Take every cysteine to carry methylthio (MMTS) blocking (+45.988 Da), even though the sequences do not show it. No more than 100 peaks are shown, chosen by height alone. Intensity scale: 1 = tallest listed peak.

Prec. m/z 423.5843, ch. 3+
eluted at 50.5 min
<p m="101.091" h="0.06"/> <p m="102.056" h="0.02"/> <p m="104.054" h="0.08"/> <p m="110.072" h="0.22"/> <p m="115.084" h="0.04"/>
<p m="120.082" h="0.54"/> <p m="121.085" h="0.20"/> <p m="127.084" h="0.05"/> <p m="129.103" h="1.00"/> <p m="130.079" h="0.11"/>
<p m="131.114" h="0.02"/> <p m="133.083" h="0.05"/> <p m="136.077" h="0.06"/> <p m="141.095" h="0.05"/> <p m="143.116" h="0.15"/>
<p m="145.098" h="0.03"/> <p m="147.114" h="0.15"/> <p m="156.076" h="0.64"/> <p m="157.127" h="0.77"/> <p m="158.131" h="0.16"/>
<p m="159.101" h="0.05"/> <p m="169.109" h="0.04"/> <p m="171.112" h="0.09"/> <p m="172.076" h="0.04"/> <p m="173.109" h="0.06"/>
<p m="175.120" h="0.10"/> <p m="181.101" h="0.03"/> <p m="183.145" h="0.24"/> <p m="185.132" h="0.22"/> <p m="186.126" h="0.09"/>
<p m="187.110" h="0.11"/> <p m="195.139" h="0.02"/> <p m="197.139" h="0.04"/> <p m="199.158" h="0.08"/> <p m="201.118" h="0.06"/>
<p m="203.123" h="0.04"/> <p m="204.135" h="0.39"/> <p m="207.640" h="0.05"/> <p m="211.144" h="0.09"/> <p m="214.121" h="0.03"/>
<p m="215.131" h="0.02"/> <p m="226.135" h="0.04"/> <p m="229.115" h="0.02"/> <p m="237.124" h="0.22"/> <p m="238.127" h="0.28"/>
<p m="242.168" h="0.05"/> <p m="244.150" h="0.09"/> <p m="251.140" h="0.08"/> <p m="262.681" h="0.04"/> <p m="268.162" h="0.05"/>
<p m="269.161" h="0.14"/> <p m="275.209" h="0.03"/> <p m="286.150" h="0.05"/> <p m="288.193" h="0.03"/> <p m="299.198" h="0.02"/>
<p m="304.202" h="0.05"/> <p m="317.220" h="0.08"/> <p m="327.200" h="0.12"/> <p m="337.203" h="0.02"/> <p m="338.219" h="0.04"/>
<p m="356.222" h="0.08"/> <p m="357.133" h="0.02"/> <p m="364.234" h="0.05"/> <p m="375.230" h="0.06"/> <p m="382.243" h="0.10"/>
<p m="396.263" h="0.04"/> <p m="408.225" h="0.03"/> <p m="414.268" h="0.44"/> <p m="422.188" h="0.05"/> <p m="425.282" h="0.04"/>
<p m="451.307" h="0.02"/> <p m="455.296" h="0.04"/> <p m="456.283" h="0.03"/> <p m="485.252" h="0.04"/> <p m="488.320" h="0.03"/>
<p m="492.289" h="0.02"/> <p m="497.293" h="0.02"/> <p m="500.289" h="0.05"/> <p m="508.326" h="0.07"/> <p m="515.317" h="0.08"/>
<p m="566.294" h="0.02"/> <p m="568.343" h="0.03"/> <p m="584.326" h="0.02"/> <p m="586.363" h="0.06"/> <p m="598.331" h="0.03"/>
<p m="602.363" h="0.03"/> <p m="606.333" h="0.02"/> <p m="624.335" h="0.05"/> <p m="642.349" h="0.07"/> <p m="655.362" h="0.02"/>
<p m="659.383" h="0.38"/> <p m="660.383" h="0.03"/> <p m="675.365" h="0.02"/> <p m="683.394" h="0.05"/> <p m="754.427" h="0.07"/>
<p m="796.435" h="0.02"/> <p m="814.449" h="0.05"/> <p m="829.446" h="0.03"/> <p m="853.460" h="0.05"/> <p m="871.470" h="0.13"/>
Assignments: 147.114 = y1 +K, 204.135 = y2 +G, 317.220 = y3 +I, 414.268 = y4 +P, 207.640 = y4^2, 515.317 = y5 +T, 586.363 = y6 +A, 814.449 = y8 +PM, 871.470 = y9 +G, 500.289 = y10^2 +K, 455.296 = b5, 683.394 = b7 +PM, 754.427 = b8 +A, 186.126 = y2-H2O, 187.110 = y2-NH3, 396.263 = y4-H2O, 568.343 = y6-H2O, 796.435 = y8-H2O, 853.460 = y9-H2O, 268.162 = b6-NH3^2, 129.103 = a2, 104.054 = imm. M
Best hit: VGLKGPMATPIGK [almost certain]
Calculated monoisotopic mass: 1267.7322 Da; Backbone bonds with an ion: 9 of 12; Measured neutral mass: 1267.731 Da

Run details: The sample comes from Solanum tuberosum. Conditions of this sample: material: tuber tissue. The protease used was trypsin. Instrument: Q Exactive.